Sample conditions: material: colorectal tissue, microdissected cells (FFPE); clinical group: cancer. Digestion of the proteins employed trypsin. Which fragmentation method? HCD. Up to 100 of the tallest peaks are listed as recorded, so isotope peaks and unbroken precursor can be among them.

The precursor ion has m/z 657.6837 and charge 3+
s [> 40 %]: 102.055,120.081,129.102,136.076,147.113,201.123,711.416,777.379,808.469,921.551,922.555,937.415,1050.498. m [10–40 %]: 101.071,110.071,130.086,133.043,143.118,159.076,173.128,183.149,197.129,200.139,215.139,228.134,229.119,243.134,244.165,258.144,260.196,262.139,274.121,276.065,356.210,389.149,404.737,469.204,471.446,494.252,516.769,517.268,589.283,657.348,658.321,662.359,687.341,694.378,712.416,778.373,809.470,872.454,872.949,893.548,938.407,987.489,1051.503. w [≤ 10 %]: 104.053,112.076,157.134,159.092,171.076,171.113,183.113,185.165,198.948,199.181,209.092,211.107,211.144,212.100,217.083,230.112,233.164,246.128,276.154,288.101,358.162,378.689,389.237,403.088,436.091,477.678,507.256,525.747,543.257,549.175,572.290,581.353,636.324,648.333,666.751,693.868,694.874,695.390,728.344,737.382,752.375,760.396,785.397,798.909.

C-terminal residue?
K = lysine.

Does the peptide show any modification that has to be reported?
Yes, this peptide has carbamidomethylation on C10 and carbamidomethylation on C12.

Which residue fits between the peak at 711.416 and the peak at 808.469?
The distance between the peaks is 97.053, which fits the residue mass of proline (P), 97.053.

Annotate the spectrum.
* 147.11 = y1
* 276.15 = y2
* 389.24 = y3
* 662.36 = y5
* 777.38 = y6
* 937.42 = y7
* 469.20 = y7++
* 1050.50 = y8
* 525.75 = y8++
* 872.45 = y14++
* 228.13 = b2
* 711.42 = b6
* 356.21 = b6++
* 808.47 = b7
* 404.74 = b7++
* 921.55 = b8
* 129.10 = y1-H2O
* 130.09 = y1-NH3
* 258.14 = y2-H2O
* 211.11 = b2-NH3
* 694.38 = b6-NH3
* 200.14 = a2
* 183.15 = internal PI-CO
* 201.12 = internal LD-CO
* 211.14 = internal PI
* 215.14 = internal LE-CO
* 229.12 = internal LD
* 243.13 = internal LE
* 246.13 = internal LC[+57.0215]-CO
* 274.12 = internal LC[+57.0215]
* 276.07 = internal C[+57.0215]D
* 389.15 = internal LC[+57.0215]D
* 549.18 = internal LC[+57.0215]DC[+57.0215]
* 102.06 = immonium E
* 133.04 = immonium C(cam)
* 712.42 = b6 13C
* 809.47 = b7 13C
* 872.95 = y14++ 13C
* 922.56 = b8 13C
* 1051.50 = y8 13C

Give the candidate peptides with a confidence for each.
NLVRLDPILC[+57.0215]DC[+57.0215]ILEK, probability 99%

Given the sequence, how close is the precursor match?
Calculation gives m/z 657.6849, hence an error of -1.8 ppm.

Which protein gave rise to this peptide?
Eukaryotic translation initiation factor 2D (EIF2D, P41214), residues 431 to 446.

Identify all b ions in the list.
b2, b6, b7 and b8.

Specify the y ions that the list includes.
y1, y2, y3, y5, y6, y7, y8 and y14.